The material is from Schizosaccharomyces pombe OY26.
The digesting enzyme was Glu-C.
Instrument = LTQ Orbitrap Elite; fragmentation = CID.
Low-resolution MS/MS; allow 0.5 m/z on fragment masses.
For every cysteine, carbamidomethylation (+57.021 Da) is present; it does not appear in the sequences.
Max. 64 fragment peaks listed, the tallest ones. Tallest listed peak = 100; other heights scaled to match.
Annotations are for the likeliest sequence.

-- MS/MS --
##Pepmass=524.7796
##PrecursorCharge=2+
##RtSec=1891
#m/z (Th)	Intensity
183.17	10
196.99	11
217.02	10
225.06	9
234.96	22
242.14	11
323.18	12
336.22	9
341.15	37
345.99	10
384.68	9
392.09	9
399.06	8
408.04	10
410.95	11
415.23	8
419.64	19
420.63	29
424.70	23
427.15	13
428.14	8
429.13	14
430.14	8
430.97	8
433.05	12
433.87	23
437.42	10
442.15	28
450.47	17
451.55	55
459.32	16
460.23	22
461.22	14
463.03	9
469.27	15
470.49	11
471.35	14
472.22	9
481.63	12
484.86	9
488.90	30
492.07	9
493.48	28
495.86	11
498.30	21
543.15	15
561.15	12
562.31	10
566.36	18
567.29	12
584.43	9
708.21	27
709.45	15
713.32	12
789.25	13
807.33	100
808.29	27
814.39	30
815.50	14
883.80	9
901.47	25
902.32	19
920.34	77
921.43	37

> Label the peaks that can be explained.
234.96 y2
708.21 y6
807.33 y7
920.34 y8
242.14 b2
341.15 b3
469.27 b4
713.32 b6
814.39 b7
901.47 b8
217.02 y2-H2O
789.25 y7-H2O
225.06 b2-NH3
323.18 b3-H2O
566.36 b5-H2O
808.29 y7 M+1
815.50 b7 M+1
921.43 y8 M+1

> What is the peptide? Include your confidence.
KLVKDETSE, 0.99

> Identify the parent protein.
Probable assembly chaperone of rpl4 (SPBC16D10.01c, Q1MTN8), residues 14 to 22.

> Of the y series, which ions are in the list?
y2, y6, y7 and y8.

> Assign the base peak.
The m/z 807.33 peak is y7, meaning the last 7 residues (VKDETSE), charge 1+.

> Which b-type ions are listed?
b2, b3, b4, b6, b7 and b8.